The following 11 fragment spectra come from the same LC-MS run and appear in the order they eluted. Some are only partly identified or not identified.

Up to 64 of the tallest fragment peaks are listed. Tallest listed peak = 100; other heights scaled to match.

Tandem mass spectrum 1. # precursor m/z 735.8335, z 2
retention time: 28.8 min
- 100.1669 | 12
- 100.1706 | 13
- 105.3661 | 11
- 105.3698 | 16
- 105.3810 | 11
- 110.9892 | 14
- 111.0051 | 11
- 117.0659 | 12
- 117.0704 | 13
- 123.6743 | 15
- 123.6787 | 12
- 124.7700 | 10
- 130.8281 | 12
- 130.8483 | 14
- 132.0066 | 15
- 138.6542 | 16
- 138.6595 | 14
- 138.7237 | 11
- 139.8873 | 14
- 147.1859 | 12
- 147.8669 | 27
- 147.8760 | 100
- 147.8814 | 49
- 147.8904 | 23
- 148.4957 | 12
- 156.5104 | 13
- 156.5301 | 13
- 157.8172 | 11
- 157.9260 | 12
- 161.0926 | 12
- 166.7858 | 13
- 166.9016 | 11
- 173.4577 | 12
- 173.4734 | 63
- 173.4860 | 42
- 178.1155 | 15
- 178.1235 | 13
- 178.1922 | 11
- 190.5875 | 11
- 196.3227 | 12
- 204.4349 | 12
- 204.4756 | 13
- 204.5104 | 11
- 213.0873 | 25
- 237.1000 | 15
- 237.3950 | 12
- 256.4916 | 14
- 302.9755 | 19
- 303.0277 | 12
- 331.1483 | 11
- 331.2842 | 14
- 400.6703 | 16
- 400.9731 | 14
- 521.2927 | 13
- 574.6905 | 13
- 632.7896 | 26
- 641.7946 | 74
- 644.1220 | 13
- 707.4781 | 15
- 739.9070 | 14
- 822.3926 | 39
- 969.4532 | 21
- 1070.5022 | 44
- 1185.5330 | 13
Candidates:
* TSPDTFDADSVTSK: 90%
Modified residues: none
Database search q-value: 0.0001
What each peak is: 521.2927 -> y5, 822.3926 -> y8, 969.4532 -> y9, 1070.5022 -> y10, 1185.5330 -> y11, 641.7946 -> y12^2, 632.7896 -> y12-18^2, 161.0926 -> a2

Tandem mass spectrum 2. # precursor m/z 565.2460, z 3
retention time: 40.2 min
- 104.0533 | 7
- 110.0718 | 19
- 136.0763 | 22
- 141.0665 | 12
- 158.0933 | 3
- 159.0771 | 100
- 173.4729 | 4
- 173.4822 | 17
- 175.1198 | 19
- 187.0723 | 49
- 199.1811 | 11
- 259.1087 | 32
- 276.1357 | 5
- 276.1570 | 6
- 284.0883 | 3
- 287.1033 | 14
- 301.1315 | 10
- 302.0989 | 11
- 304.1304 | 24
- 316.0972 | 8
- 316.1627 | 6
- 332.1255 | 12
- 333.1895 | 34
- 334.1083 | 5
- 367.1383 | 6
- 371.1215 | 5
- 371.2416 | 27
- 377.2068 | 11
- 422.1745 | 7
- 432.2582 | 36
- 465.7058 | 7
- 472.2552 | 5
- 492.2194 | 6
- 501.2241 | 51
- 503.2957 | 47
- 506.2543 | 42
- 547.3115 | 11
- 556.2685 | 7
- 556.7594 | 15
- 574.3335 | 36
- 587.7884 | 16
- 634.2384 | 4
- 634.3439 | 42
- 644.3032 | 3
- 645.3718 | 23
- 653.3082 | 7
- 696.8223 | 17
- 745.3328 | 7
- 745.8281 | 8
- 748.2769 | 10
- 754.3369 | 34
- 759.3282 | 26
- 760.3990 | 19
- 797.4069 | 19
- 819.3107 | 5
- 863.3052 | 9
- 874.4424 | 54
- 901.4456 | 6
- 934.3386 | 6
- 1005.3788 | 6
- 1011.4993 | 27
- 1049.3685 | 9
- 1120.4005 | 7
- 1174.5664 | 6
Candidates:
* DADSMYHNDAAAVSAR: 99%
Modified residues: none
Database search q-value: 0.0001
What each peak is: 175.1198 -> y1, 333.1895 -> y3, 432.2582 -> y4, 503.2957 -> y5, 574.3335 -> y6, 645.3718 -> y7, 760.3990 -> y8, 874.4424 -> y9, 1011.4993 -> y10, 506.2543 -> y10^2, 1174.5664 -> y11, 587.7884 -> y11^2, 653.3082 -> y12^2, 696.8223 -> y13^2, 754.3369 -> y14^2, 187.0723 -> b2, 302.0989 -> b3, 934.3386 -> b8, 1049.3685 -> b9, 1120.4005 -> b10, 158.0933 -> y1-17, 316.1627 -> y3-17, 644.3032 -> y12-18^2, 745.3328 -> y14-18^2, 745.8281 -> y14-17^2, 284.0883 -> b3-18, 371.1215 -> b4-18, 159.0771 -> a2, 301.1315 -> internal YH, 316.0972 -> internal DSM-18, 334.1083 -> internal DSM, 367.1383 -> internal HND, 104.0533 -> immonium M, 110.0718 -> immonium H, 136.0763 -> immonium Y

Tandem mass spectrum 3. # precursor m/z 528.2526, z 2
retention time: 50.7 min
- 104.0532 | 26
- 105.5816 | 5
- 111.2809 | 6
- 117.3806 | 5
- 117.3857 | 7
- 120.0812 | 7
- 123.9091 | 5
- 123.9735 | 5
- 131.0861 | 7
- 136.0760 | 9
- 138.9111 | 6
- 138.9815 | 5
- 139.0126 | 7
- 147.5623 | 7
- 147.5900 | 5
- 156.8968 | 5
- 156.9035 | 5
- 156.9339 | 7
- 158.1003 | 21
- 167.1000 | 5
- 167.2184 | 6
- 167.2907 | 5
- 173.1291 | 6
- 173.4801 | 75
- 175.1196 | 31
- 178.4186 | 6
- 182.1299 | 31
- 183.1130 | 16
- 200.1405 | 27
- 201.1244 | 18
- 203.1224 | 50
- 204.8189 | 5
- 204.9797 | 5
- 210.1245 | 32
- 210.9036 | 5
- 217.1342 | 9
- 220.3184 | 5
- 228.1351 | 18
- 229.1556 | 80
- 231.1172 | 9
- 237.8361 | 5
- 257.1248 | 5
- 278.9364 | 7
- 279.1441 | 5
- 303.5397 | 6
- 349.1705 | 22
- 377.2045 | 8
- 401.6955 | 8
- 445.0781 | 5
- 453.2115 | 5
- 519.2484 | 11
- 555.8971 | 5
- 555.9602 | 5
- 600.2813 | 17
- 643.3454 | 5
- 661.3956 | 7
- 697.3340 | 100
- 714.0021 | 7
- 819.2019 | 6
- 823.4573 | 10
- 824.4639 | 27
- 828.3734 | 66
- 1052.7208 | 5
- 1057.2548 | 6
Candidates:
* QVMPFYDR: 99%
Modified residues: none
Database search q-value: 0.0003
What each peak is: 175.1196 -> y1, 453.2115 -> y3, 600.2813 -> y4, 697.3340 -> y5, 349.1705 -> y5^2, 828.3734 -> y6, 228.1351 -> b2, 210.1245 -> b2-18, 200.1405 -> a2, 519.2484 -> precursor-18^2, 104.0532 -> immonium M, 120.0812 -> immonium F, 136.0760 -> immonium Y

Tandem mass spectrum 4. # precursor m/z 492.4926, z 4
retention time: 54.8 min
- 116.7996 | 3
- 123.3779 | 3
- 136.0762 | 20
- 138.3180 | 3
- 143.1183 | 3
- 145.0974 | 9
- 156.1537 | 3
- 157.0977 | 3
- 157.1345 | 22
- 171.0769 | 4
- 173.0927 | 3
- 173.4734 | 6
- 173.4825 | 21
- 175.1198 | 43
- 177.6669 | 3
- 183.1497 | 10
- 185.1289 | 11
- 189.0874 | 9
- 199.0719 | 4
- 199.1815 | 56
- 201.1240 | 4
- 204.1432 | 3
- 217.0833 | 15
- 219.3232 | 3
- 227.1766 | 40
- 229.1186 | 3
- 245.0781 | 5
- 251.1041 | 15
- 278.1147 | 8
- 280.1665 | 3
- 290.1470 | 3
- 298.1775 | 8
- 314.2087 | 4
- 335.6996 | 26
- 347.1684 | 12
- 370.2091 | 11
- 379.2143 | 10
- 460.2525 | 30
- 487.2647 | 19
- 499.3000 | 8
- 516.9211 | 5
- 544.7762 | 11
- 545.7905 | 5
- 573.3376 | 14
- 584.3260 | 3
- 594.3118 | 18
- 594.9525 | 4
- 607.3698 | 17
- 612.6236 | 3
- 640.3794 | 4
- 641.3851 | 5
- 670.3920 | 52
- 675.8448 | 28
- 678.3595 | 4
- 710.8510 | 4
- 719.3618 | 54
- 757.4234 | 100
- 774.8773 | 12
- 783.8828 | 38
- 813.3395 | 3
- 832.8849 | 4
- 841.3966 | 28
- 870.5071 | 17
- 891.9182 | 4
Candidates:
* IATDESYVDREGNKVDR: 99%
Modified residues: none
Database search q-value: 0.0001
What each peak is: 175.1198 -> y1, 290.1470 -> y2, 487.2647 -> y8^2, 544.7762 -> y9^2, 594.3118 -> y10^2, 675.8448 -> y11^2, 719.3618 -> y12^2, 783.8828 -> y13^2, 841.3966 -> y14^2, 891.9182 -> y15^2, 594.9525 -> y15^3, 185.1289 -> b2, 499.3000 -> y4-18, 710.8510 -> y12-17^2, 774.8773 -> y13-18^2, 832.8849 -> y14-17^2, 157.1345 -> a2, 136.0762 -> immonium Y
Apparently also in the isolation window: ILSPIIGDR, 2+, precursor 492.30. Ions: 227.1766 -> b2, 314.2087 -> b3, 347.1684 -> y3, 460.2525 -> y4, 573.3376 -> y5, 670.3920 -> y6, 757.4234 -> y7, 870.5071 -> y8

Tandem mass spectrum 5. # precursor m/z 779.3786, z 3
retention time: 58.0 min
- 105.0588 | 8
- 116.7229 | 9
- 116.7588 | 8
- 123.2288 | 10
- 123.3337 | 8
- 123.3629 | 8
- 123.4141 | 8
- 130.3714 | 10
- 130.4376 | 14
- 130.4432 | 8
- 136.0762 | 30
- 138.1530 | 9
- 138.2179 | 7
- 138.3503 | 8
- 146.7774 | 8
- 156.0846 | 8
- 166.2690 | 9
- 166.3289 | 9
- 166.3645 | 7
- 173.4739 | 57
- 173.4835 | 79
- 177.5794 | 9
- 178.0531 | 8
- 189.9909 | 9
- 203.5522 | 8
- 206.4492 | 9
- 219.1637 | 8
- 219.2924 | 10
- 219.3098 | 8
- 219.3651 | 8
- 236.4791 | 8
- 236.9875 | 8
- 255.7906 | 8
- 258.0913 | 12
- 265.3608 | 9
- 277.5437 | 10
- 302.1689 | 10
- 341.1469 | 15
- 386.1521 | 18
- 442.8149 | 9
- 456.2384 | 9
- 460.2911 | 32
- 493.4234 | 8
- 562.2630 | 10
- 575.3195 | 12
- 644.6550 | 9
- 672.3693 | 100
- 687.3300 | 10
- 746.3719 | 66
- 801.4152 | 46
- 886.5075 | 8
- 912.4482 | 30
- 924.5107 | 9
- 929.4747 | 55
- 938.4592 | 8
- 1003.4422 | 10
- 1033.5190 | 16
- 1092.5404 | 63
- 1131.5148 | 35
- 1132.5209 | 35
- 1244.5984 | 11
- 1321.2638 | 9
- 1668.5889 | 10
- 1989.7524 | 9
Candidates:
* KGTTEQTPC[+57.0215]QIYQEPDLATR: 90%
Modified residues: carbamidomethylation on C9
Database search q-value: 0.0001
What each peak is: 460.2911 -> y4, 575.3195 -> y5, 672.3693 -> y6, 801.4152 -> y7, 929.4747 -> y8, 1092.5404 -> y9, 746.3719 -> b7, 1131.5148 -> b10, 1244.5984 -> b11, 912.4482 -> y8-17, 456.2384 -> y8-18^2, 258.0913 -> internal PC[+57.0215], 386.1521 -> internal PC[+57.0215]Q, 136.0762 -> immonium Y, 1132.5209 -> b10 iso1

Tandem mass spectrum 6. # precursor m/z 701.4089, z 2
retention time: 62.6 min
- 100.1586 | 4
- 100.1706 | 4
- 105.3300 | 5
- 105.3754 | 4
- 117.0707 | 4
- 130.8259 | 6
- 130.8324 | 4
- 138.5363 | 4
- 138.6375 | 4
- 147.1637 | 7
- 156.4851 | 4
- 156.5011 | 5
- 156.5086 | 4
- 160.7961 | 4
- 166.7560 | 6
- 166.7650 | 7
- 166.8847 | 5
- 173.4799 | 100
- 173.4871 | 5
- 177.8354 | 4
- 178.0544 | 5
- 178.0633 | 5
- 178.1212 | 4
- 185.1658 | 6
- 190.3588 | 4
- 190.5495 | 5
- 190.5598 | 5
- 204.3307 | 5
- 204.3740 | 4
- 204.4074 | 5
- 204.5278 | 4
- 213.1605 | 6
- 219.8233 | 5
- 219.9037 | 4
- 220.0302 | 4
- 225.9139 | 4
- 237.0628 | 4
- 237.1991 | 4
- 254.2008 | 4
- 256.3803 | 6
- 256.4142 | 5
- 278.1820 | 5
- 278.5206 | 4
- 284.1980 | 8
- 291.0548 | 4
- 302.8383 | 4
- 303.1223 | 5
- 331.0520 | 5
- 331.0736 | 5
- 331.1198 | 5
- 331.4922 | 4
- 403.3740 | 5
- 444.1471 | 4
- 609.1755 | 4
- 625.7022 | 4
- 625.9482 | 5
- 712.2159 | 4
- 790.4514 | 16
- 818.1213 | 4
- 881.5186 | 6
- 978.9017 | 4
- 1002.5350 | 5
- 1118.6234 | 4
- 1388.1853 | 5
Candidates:
* LVAVQTPQGFTLK: 90%
Modified residues: none
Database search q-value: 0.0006
What each peak is: 790.4514 -> y7, 1118.6234 -> y10, 213.1605 -> b2, 284.1980 -> b3, 1002.5350 -> y9-17, 185.1658 -> a2

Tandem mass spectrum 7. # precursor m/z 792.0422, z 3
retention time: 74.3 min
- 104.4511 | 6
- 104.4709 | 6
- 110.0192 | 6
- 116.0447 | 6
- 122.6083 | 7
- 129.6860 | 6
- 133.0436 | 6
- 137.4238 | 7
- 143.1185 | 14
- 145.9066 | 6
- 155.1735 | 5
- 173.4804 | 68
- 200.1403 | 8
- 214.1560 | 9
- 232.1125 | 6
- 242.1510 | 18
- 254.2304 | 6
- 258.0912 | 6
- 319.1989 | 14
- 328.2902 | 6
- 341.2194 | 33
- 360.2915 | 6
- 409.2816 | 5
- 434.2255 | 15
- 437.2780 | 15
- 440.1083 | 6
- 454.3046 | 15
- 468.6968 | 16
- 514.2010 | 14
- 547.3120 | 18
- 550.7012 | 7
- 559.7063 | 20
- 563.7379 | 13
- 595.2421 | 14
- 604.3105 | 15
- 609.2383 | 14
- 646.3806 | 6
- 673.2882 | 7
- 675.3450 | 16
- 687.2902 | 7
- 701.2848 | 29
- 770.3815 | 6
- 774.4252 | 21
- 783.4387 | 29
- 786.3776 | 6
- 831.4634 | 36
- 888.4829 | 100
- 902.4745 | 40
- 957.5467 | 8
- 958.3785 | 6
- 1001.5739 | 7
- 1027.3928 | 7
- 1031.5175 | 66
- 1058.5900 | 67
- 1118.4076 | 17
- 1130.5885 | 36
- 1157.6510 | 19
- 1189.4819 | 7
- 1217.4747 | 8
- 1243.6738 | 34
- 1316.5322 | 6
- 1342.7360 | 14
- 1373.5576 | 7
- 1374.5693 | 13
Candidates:
* ADDDRQPC[+57.0215]C[+57.0215]VVGIGGGAVLDTAK: 99%
Modified residues: carbamidomethylation on C8 and carbamidomethylation on C9
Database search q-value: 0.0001
What each peak is: 319.1989 -> y3, 434.2255 -> y4, 547.3120 -> y5, 646.3806 -> y6, 774.4252 -> y8, 831.4634 -> y9, 888.4829 -> y10, 1001.5739 -> y11, 1058.5900 -> y12, 1157.6510 -> y13, 701.2848 -> b6, 958.3785 -> b8, 1118.4076 -> b9, 559.7063 -> b9^2, 1217.4747 -> b10, 609.2383 -> b10^2, 1316.5322 -> b11, 1373.5576 -> b12, 687.2902 -> b12^2, 200.1403 -> y2-18, 550.7012 -> b9-18^2, 1189.4819 -> a10, 786.3776 -> precursor-17^3, 258.0912 -> internal PC[+57.0215], 673.2882 -> internal PC[+57.0215]C[+57.0215]VVG, 133.0436 -> immonium C(cam)
Apparently also in the isolation window: QLVLVEGAVASVQDR, 2+, precursor 792.44. Ions: 242.1510 -> b2, 341.2194 -> b3, 454.3046 -> b4, 604.3105 -> y5, 675.3450 -> y6, 902.4745 -> y9, 1031.5175 -> y10, 1130.5885 -> y11, 1243.6738 -> y12, 1342.7360 -> y13

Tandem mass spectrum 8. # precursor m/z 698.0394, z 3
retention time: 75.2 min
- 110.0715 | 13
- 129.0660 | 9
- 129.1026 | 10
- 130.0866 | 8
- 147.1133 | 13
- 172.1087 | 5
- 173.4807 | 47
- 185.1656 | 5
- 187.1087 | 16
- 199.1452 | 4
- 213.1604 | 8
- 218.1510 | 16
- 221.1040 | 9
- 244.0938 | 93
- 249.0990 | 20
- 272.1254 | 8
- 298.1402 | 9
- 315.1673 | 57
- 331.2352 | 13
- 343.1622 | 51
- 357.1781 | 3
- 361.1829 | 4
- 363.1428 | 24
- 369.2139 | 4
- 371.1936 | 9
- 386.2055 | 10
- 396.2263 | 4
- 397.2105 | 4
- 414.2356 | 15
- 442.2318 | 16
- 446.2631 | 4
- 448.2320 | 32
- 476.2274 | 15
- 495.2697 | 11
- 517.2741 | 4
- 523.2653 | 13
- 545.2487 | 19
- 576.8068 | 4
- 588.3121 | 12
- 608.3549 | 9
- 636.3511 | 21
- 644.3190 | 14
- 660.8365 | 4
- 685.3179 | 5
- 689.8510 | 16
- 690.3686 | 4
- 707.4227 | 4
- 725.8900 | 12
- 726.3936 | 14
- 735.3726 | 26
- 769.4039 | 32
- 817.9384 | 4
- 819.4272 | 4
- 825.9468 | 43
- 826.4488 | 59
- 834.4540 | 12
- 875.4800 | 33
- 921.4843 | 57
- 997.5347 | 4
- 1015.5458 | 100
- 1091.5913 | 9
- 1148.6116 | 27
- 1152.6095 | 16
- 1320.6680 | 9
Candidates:
* AGDVVLSANLHPVNSTADLAK: 99%
Modified residues: none
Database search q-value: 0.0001
What each peak is: 147.1133 -> y1, 218.1510 -> y2, 331.2352 -> y3, 446.2631 -> y4, 819.4272 -> y8, 1015.5458 -> y10, 1152.6095 -> y11, 576.8068 -> y11^2, 690.3686 -> y13^2, 725.8900 -> y14^2, 769.4039 -> y15^2, 825.9468 -> y16^2, 875.4800 -> y17^2, 129.0660 -> b2, 244.0938 -> b3, 343.1622 -> b4, 442.2318 -> b5, 129.1026 -> y1-18, 130.0866 -> y1-17, 997.5347 -> y10-18, 315.1673 -> a4, 414.2356 -> a5, 185.1656 -> internal VL-28, 199.1452 -> internal VV, 213.1604 -> internal VL, 272.1254 -> internal GDV, 371.1936 -> internal GDVV, 386.2055 -> internal LSAN, 448.2320 -> internal HPVN, 110.0715 -> immonium H, 726.3936 -> y14^2 iso1, 826.4488 -> y16^2 iso1

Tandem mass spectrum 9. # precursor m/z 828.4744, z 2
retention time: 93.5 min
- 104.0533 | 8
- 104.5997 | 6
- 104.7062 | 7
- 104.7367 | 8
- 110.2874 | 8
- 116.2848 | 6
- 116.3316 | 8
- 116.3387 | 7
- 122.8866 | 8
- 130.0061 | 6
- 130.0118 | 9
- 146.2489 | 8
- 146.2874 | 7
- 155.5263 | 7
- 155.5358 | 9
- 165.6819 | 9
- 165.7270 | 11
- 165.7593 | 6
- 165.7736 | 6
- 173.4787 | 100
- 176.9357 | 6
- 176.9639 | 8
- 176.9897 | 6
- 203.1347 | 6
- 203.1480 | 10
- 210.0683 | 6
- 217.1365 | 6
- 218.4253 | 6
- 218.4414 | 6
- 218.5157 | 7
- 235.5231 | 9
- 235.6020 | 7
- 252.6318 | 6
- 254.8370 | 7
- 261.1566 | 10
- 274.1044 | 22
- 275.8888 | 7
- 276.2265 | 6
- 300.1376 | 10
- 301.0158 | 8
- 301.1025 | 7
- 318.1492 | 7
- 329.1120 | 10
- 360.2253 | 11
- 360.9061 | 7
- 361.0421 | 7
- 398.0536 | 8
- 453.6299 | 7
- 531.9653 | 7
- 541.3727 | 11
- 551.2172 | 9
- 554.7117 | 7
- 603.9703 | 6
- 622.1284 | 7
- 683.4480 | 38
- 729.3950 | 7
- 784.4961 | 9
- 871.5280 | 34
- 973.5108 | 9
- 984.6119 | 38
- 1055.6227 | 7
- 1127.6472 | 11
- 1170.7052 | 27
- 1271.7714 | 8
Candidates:
* VSMVLANDITAPLAIK: 60%
What each peak is: 541.3727 -> y5, 1055.6227 -> y10, 318.1492 -> b3, 300.1376 -> b3-18, 104.0533 -> immonium M
Apparently also in the isolation window: SEGLTSVLSTPLIVGGK, 2+, precursor 829.47. Ions: 261.1566 -> y3, 274.1044 -> b3, 360.2253 -> y4, 683.4480 -> y7, 784.4961 -> y8, 871.5280 -> y9, 984.6119 -> y10, 1170.7052 -> y12

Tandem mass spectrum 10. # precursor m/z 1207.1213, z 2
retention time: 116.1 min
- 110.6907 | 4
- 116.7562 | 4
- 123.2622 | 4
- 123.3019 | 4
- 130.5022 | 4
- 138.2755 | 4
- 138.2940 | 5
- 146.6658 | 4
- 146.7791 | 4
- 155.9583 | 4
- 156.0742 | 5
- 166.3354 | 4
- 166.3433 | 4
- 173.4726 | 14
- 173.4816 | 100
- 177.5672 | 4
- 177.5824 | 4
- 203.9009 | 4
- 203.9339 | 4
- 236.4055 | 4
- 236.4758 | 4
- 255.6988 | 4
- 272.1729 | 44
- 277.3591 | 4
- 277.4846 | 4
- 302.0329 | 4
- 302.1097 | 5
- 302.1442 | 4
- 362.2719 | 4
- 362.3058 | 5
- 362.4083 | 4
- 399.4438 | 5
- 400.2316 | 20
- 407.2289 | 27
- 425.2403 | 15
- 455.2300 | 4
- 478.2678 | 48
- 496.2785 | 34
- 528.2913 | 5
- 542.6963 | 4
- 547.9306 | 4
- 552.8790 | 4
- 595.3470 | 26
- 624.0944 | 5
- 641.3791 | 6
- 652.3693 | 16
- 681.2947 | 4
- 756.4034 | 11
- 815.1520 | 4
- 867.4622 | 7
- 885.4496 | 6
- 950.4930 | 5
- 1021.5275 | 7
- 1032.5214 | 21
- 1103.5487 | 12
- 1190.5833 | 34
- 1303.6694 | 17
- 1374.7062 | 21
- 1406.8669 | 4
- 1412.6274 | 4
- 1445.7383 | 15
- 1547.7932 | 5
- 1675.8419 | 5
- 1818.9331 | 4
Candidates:
* [-17.0265]-QIVTAVGSGATAALSAFEDLQQPR: 99%
Modified residues: cyclisation to pyroglutamate on the N-terminus
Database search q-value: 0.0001
What each peak is: 272.1729 -> y2, 400.2316 -> y3, 528.2913 -> y4, 641.3791 -> y5, 756.4034 -> y6, 885.4496 -> y7, 1032.5214 -> y8, 1103.5487 -> y9, 1190.5833 -> y10, 1303.6694 -> y11, 1374.7062 -> y12, 1445.7383 -> y13, 425.2403 -> b4, 496.2785 -> b5, 595.3470 -> b6, 652.3693 -> b7, 867.4622 -> b10, 407.2289 -> b4-18, 478.2678 -> b5-18, 950.4930 -> b11-18, 1021.5275 -> b12-18

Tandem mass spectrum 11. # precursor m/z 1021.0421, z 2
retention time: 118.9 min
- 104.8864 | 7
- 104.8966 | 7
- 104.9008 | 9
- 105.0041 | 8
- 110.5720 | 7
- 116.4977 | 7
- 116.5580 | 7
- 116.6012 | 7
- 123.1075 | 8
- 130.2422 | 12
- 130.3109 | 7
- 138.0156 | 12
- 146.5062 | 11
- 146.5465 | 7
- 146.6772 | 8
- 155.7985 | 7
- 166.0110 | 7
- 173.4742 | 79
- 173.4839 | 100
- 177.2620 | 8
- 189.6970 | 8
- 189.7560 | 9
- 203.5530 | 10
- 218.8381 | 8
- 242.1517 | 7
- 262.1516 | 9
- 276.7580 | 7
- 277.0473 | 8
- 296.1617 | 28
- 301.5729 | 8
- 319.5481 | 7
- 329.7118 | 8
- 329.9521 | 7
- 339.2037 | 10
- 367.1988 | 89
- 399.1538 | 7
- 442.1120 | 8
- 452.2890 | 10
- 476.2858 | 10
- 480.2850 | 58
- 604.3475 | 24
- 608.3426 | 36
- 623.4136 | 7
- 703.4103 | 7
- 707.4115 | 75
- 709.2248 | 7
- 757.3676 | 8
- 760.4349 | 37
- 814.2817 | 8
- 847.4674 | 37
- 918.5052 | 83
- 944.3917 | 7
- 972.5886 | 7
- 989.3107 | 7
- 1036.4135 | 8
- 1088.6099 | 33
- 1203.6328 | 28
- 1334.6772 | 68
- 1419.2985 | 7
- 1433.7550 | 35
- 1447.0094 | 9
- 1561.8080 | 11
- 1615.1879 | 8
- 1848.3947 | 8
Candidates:
* [-17.0265]-QLAALQVMDGIASGVQTLSR: 99%
Modified residues: cyclisation to pyroglutamate on the N-terminus
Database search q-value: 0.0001
What each peak is: 262.1516 -> y2, 476.2858 -> y4, 604.3475 -> y5, 703.4103 -> y6, 760.4349 -> y7, 847.4674 -> y8, 918.5052 -> y9, 1088.6099 -> y11, 1203.6328 -> y12, 1334.6772 -> y13, 1433.7550 -> y14, 1561.8080 -> y15, 296.1617 -> b3, 367.1988 -> b4, 480.2850 -> b5, 608.3426 -> b6, 707.4115 -> b7, 339.2037 -> a4, 452.2890 -> a5, 242.1517 -> internal LQ

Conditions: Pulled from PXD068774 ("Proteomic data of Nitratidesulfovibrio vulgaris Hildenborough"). In terms of species, the sample is from Nitratidesulfovibrio vulgaris str. Hildenborough. The study examines how the sulfonamide antibiotic sulfamethoxazole (SMX) affects the physiology and proteome of the sulfate-reducing bacterium Nitratidesulfovibrio vulgaris Hildenborough, which transforms SMX anaerobically. Triplicate cultures grown on hydrogen plus acetate with sulfate, with or without 100 µM SMX, and SMX cultures grown with lactate and sulfate were harvested in stationary phase for label-free shotgun proteomics. Cell pellets freeze-thaw lysed, deoxycholate, DTT/IAA, in-solution trypsin digestion, BSA spike, C18 ziptip desalting; nanoLC C18 120-min gradient, Orbitrap Fusion positive mode, CID MS2 in ion trap, label-free. Sample conditions: strain: Hildenborough DSM 644; material: whole cell pellet; treatment: no sulfamethoxazole; dose: 0 µM; medium: hydrogen, acetate, sulfate; time: day 31, late stationary phase; extract: tryptic digest of crude extract. Proteins were cut into peptides with trypsin. Precursors were fragmented using HCD; instrument: Orbitrap Fusion.